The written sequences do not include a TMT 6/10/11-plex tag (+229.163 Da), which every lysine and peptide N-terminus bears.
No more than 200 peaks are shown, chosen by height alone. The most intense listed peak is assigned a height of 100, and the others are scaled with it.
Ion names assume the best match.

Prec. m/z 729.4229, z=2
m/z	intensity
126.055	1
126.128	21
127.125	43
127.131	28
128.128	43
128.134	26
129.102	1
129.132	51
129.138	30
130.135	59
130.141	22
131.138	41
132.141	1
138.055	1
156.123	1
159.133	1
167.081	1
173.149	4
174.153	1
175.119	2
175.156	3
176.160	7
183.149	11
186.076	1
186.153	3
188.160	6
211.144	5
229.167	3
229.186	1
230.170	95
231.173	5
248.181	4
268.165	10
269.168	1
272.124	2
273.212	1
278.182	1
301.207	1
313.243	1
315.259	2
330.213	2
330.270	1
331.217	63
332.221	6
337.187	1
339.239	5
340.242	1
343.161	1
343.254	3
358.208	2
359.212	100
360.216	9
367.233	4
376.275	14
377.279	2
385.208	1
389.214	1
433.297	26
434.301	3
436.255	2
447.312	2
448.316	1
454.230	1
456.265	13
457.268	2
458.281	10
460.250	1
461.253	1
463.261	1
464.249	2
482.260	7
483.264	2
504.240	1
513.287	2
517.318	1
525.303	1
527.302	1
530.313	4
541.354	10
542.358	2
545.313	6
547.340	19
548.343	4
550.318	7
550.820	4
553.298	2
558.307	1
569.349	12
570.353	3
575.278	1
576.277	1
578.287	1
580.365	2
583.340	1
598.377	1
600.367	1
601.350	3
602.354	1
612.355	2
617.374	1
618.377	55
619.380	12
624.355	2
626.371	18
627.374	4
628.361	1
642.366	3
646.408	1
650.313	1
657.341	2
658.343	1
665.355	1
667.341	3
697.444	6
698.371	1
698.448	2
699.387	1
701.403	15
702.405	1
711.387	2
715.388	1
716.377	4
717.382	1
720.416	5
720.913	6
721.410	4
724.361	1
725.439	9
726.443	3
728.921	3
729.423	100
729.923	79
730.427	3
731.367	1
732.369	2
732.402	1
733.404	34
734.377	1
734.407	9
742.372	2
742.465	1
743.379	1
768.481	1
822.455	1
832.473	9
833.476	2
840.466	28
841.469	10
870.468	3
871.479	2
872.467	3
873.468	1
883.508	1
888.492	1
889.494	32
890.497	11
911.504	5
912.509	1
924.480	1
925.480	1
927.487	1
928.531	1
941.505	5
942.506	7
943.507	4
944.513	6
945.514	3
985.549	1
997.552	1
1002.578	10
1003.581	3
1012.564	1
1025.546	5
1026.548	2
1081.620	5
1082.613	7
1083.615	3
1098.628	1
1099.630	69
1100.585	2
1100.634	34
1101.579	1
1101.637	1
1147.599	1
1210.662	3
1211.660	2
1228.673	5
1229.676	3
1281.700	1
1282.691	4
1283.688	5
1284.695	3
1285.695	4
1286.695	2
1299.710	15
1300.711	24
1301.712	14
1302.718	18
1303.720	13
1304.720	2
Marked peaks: 376.28 is y1 +K; 433.30 is y2 +G; 547.34 is y3 +N; 618.38 is y4 +A; 733.40 is y5 +D; 832.47 is y6 +V; 889.49 is y7 +G; 1002.58 is y8 +L; 1099.63 is y9 +P; 550.32 is y9++; 359.21 is b1 +E; 456.27 is b2 +P; 569.35 is b3 +L; 626.37 is b4 +G; 725.44 is b5 +V; 840.47 is b6 +D; 911.50 is b7 +A; 1025.55 is b8 +N; 530.31 is y3-NH3; 600.37 is y4-H2O; 601.35 is y4-NH3; 715.39 is y5-H2O; 716.38 is y5-NH3; 872.47 is y7-NH3; 985.55 is y8-NH3; 1081.62 is y9-H2O; 1082.61 is y9-NH3; 822.46 is b6-H2O; 331.22 is a1; 541.35 is a3; 598.38 is a4; 697.44 is a5; 883.51 is a7; 997.55 is a8; 720.42 is precursor-H2O++; 720.91 is precursor-NH3++; 729.42 is precursor++; 183.15 is internal PL-CO; 211.14 is internal PL; 268.17 is internal PLG; 272.12 is internal GVD; 343.16 is internal GVDA; 367.23 is internal PLGV; 385.21 is internal LGVD; 482.26 is internal PLGVD; 553.30 is internal PLGVDA; 230.17 is whole tag; 126.13 is reporter; 127.13 is reporter; 127.13 is reporter; 128.13 is reporter; 128.13 is reporter; 129.13 is reporter; 129.14 is reporter; 130.14 is reporter; 130.14 is reporter; 131.14 is reporter; 132.14 is reporter isotope; 231.17 is whole tag isotope; 269.17 is internal PLG isotope; 332.22 is a1 isotope; 360.22 is b1 isotope; 377.28 is y1 isotope; 434.30 is y2 isotope; 457.27 is b2 isotope; 483.26 is internal PLGVD isotope; 542.36 is a3 isotope; 548.34 is y3 isotope; 550.82 is y9++ isotope; 570.35 is b3 isotope; 602.35 is y4-NH3 isotope; 619.38 is y4 isotope; 627.37 is b4 isotope; 698.45 is a5 isotope; 717.38 is y5-NH3 isotope; 721.41 is precursor-NH3++ isotope; 726.44 is b5 isotope; 729.92 is precursor++ isotope; 730.43 is precursor++ 2nd isotope; 734.41 is y5 isotope; 833.48 is y6 isotope; 841.47 is b6 isotope; 873.47 is y7-NH3 isotope; 890.50 is y7 isotope; 912.51 is b7 isotope; 1003.58 is y8 isotope; 1026.55 is b8 isotope; 1083.62 is y9-NH3 isotope; 1100.63 is y9 isotope; 1101.64 is y9 2nd isotope
Putative peptide: EPLGVDANGK (prob. 99%)
PTMs: only the fixed ones
Molecular formula: C58[13C]8H110N14[15N]2O20
Precursor error: +1.4 ppm
Cleavages seen: 9 of 9
Residues the ladder does not order: none

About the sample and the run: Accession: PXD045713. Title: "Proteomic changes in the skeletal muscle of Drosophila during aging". Species of origin: Drosophila melanogaster. Experimental condition: run type: fraction series; strain: w1118; material: thorax (skeletal muscle), male; mixed conditions: age 1 week and 8 weeks; fraction: 8. Protease for the digest: trypsin. Data were collected with HCD fragmentation on Orbitrap Fusion.